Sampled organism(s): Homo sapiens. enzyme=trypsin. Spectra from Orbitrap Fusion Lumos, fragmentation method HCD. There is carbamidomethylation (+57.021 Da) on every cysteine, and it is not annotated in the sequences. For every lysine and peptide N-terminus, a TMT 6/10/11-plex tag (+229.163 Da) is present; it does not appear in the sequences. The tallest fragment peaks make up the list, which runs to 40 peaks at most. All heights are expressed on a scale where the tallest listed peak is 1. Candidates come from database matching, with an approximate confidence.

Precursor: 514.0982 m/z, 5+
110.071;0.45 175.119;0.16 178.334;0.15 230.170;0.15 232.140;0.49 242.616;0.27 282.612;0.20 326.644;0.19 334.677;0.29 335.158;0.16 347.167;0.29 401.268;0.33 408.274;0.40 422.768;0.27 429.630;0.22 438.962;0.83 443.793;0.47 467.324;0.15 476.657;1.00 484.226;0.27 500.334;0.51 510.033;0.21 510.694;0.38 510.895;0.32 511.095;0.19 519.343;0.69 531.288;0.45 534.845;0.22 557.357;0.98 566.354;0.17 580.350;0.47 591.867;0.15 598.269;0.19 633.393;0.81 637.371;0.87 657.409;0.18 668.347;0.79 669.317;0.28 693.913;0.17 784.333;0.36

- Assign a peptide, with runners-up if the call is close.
  KAADKLIQNLDANHDGR [confident]

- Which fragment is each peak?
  [(110.07, "H immonium"), (175.12, "y1+"), (230.17, "cleaved tag"), (232.14, "y2+"), (242.62, "y4++"), (326.64, "y6-NH3++"), (335.16, "y6++"), (347.17, "y3+"), (401.27, "b5+++"), (422.77, "b4++"), (438.96, "b6+++"), (476.66, "b7+++"), (484.23, "y4+"), (510.69, "prec-NH3^5"), (510.90, "prec-NH3^5 M+1"), (511.10, "prec-NH3^5 M+2"), (519.34, "b8+++"), (557.36, "b9+++"), (598.27, "y5+"), (633.39, "b11+++"), (657.41, "internal-ADKL"), (784.33, "y7+")]

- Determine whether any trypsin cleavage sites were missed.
  No cut occurred after K1 and K5, so the count is 2.